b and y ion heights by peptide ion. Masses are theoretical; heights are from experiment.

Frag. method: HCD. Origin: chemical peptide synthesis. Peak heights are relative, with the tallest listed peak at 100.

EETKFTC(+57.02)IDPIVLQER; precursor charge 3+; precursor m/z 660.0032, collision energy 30
175.119:5.00 (y1) | 259.092:4.00 (b2) | 304.162:3.00 (y2) | 427.758:47.00 (y7++) | 432.220:14.00 (y3) | 485.272:3.00 (y8++) | 488.235:2.00 (b4) | 545.304:40.99 (y4)
562.750:4.00 (b9++) | 611.276:4.00 (b10++) | 635.304:5.00 (b5) | 644.373:89.01 (y5) | 736.351:3.00 (b6) | 757.457:22.00 (y6) | 854.509:100.00 (y7) | 896.382:9.00 (b7)
969.536:23.00 (y8) | 1009.466:5.00 (b8) | 1082.620:3.00 (y9) | 1124.493:28.00 (b9) | 1334.630:1.00 (b11)

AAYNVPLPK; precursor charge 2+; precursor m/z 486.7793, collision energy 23
143.081:36.01 (b2) | 147.113:7.00 (y1) | 244.166:42.99 (y2) | 306.145:11.00 (b3) | 357.250:3.00 (y3) | 415.742:87.01 (y7++) | 420.188:8.00 (b4) | 451.261:11.00 (y8++)
454.302:77.00 (y4) | 519.256:16.00 (b5) | 553.371:33.01 (y5) | 616.309:3.00 (b6) | 667.414:77.98 (y6) | 729.393:9.00 (b7) | 830.477:100.00 (y7) | 901.514:10.00 (y8)

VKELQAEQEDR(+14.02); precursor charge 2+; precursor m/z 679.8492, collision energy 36
189.135:45.00 (y1) | 228.171:25.00 (b2) | 304.162:8.00 (y2) | 357.213:25.00 (b3) | 561.263:20.00 (y4) | 630.315:29.00 (y10++) | 690.305:12.00 (y5) | 761.342:72.02 (y6)
889.401:47.00 (y7) | 1002.485:75.00 (y8) | 1131.528:100.00 (y9)

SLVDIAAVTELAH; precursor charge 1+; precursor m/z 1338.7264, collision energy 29
156.077:31.01 (y1) | 201.123:10.00 (b2) | 227.114:24.00 (y2) | 300.192:6.00 (b3) | 340.198:27.00 (y3) | 415.219:35.01 (b4) | 469.241:28.00 (y4) | 528.303:25.00 (b5)
570.288:100.00 (y5) | 599.340:41.99 (b6) | 669.357:41.99 (y6) | 670.377:93.02 (b7) | 740.394:42.99 (y7) | 769.445:83.98 (b8) | 811.431:38.99 (y8) | 870.493:32.01 (b9)
924.515:32.01 (y9) | 999.536:35.01 (b10) | 1039.542:14.00 (y10) | 1112.620:35.01 (b11) | 1183.657:31.01 (b12)

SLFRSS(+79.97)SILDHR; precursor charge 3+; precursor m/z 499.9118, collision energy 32
156.593:5.00 (y2++) | 175.119:15.00 (y1) | 201.123:17.00 (b2) | 214.106:4.00 (y3++) | 270.648:13.00 (y4++) | 312.178:100.00 (y2) | 427.205:33.01 (y3) | 504.293:3.00 (b4)
540.289:37.01 (y4) | 591.325:14.00 (b5) | 649.306:23.00 (y10++) | 653.373:3.00 (y5)

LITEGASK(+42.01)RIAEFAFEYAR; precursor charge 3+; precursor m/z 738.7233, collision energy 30
175.119:2.00 (y1) | 227.175:11.00 (b2) | 328.223:3.00 (b3) | 409.219:2.00 (y3) | 538.262:2.00 (y4) | 656.367:1.00 (b12++) | 685.330:5.00 (y5) | 686.854:1.00 (y11++)
729.901:1.00 (b13++) | 756.367:4.00 (y6) | 815.423:6.00 (y13++) | 850.941:4.00 (y14++) | 879.452:29.00 (y15++) | 903.436:3.00 (y7) | 943.973:14.00 (y16++) | 985.007:1.00 (b17++)
994.497:100.00 (y17++) | 1032.479:3.00 (y8) | 1051.039:5.00 (y18++) | 1103.516:2.00 (y9) | 1216.600:1.00 (y10)

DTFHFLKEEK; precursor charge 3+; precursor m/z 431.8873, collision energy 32
147.113:60.01 (y1) | 203.103:3.00 (y3++) | 217.082:22.00 (b2) | 267.150:5.00 (y4++) | 276.155:16.00 (y2) | 323.692:2.00 (y5++) | 397.226:13.00 (y6++) | 405.198:30.00 (y3)
465.756:100.00 (y7++) | 501.209:15.00 (b4) | 509.753:3.00 (b8++) | 533.293:34.01 (y4) | 539.290:43.99 (y8++) | 589.814:9.00 (y9++) | 646.377:26.00 (y5) | 648.278:9.00 (b5)
761.362:5.00 (b6) | 793.445:62.01 (y6) | 930.504:7.00 (y7)

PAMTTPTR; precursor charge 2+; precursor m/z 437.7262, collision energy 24
169.097:58.01 (b2) | 175.119:3.00 (y1) | 300.138:12.00 (b3) | 353.681:2.00 (y6++) | 373.219:13.00 (y3) | 401.185:5.00 (b4) | 474.267:18.01 (y4) | 502.233:2.00 (b5)
575.315:50.00 (y5) | 706.355:100.00 (y6) | 777.392:62.99 (y7)

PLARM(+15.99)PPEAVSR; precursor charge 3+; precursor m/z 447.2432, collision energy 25
175.119:2.00 (y1) | 211.144:11.00 (b2) | 219.645:2.00 (b4++) | 262.151:4.00 (y2) | 282.181:2.00 (b3) | 293.163:22.00 (b5++) | 329.680:3.00 (y6++) | 341.689:11.00 (b6++)
361.219:7.00 (y3) | 378.206:18.01 (y7++) | 390.215:3.00 (b7++) | 432.257:22.00 (y4) | 438.282:2.00 (b4) | 454.737:13.00 (b8++) | 490.255:6.00 (b9++) | 529.774:6.00 (y9++)
561.299:13.00 (y5) | 565.293:100.00 (y10++) | 585.318:13.00 (b5) | 621.835:74.02 (y11++) | 658.352:17.00 (y6) | 755.405:8.00 (y7)

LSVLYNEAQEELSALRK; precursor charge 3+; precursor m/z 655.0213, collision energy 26
147.113:2.00 (y1) | 201.123:17.00 (b2) | 300.192:14.00 (b3) | 303.214:2.00 (y2) | 413.276:5.00 (b4) | 487.335:2.00 (y4) | 572.820:4.00 (y10++) | 574.367:5.00 (y5)
637.341:7.00 (y11++) | 687.451:2.00 (y6) | 694.362:33.01 (y12++) | 775.894:100.00 (y13++) | 816.494:2.00 (y7) | 832.436:75.98 (y14++) | 881.970:42.99 (y15++) | 925.486:36.01 (y16++)
945.536:4.00 (y8) | 1073.595:3.00 (y9) | 1144.632:2.00 (y10)